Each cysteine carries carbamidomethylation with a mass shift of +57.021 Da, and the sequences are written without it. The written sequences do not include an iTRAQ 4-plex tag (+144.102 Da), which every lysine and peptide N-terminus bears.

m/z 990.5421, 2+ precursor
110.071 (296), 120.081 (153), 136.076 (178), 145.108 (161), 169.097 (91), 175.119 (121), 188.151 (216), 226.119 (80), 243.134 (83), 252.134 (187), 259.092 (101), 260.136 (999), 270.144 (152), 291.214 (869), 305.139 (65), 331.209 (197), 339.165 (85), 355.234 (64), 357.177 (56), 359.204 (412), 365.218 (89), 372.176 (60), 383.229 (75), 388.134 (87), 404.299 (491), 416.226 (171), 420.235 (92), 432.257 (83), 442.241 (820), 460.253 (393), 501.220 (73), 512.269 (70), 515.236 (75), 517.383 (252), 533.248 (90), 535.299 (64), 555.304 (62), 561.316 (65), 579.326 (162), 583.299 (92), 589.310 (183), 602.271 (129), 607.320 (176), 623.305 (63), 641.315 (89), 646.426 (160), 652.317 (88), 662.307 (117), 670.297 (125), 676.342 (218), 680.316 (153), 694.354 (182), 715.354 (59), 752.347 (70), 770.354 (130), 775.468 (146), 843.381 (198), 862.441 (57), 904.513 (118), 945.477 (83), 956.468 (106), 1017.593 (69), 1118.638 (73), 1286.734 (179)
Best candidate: DVTFSPATIEEELIK
Reliability: very strong, 99%
Alternatives: n/a
Modified residues: only the fixed ones
Matched intensity: 71%
Cleavages seen: 13 of 14
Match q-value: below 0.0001
Observed mass: 1979.070 Da
Peak labels: 260.136 b1; 291.214 y1; 442.241 b3-H2O; 404.299 y2; 359.204 b2; 460.253 b3; 517.383 y3; 676.342 b5-H2O; 331.209 a2; 252.134 PAT-H2O internal; 589.310 b4-H2O; 694.354 b5; 1286.734 y10; 607.320 b4; 579.326 a4; 145.108 intact tag; 646.426 y4; 120.081 Imm-F; 270.144 PAT internal; 775.468 y5; 904.513 y6; 259.092 EE internal; 169.097 PA internal; 641.315 PATIEE internal; 388.134 EEE internal; 945.477 b8-H2O; 432.257 a3; 243.134 IE internal; 383.229 PATI internal; 1118.638 y8; 501.220 IEEE internal; 512.269 PATIE internal; 1017.593 y7; 372.176 IEE internal; 862.441 b7; 357.177 SPAT internal

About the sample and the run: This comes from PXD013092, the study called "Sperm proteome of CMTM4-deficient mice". Sample organism: Mus musculus. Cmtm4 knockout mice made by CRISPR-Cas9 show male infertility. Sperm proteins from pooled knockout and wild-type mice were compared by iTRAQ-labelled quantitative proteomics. Sample conditions: material: sperm; itraq mix: Cmtm4 knockout and wild type. Digestion of the proteins employed trypsin. Instrument for these spectra: Q Exactive.